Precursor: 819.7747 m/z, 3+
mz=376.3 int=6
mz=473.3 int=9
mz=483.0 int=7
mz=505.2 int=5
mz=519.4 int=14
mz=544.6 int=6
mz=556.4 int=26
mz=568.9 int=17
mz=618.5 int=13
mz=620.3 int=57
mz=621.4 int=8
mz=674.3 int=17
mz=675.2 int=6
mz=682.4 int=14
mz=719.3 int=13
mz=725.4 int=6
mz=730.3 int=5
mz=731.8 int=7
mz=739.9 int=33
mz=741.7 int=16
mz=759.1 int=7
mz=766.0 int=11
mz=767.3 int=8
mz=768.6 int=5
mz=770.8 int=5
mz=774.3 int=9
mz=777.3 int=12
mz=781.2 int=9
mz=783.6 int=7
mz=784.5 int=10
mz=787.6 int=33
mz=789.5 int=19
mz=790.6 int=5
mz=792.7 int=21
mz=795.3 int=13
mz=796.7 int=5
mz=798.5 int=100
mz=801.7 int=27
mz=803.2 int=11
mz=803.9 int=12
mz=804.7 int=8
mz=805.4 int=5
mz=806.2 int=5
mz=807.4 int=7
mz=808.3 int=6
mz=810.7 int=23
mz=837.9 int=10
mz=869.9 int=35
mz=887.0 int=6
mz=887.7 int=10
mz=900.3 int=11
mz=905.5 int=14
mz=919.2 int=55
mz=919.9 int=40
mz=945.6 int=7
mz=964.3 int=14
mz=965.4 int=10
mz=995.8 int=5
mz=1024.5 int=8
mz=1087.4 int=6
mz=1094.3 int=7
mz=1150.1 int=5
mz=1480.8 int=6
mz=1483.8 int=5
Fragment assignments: 376.3 y1, 519.4 b6++, 568.9 b7++, 618.5 b8++, 620.3 y3, 621.4 y3 isotope, 682.4 b9++, 719.3 y4, 739.9 b10++, 869.9 b12++, 900.3 b5, 919.2 b13++
Leading candidate: (+229.16)-LYEQHHVVQDM(+15.99)LVPM(+15.99)K(+229.16) - 99%
Molecular formula: C104[13C]8H179N25[15N]2O30S2
Calculated mass: 2456.2962 Da
Explained intensity: 30%
Bond coverage: 9 of 15
Source protein: Delta(24)-sterol reductase (DHCR24, Q15392)
Residues: 377-392
Organism: Homo sapiens
Stretches of unproven order: L1-H5, M11-L12, P14-M15

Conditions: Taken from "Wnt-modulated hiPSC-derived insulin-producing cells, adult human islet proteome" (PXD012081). Organism of origin: Homo sapiens. Recorded for this sample: run type: fraction series; material: hiPSC-derived pancreatic endocrine cells and adult pancreatic islets (mixed in TMT pool); extract: basic pH reversed-phase peptide fraction. Peptides were generated by digestion with trypsin. For these measurements the instrument was Orbitrap Fusion and fragmentation was done by CID. Low-resolution MS/MS; allow 0.5 m/z on fragment masses.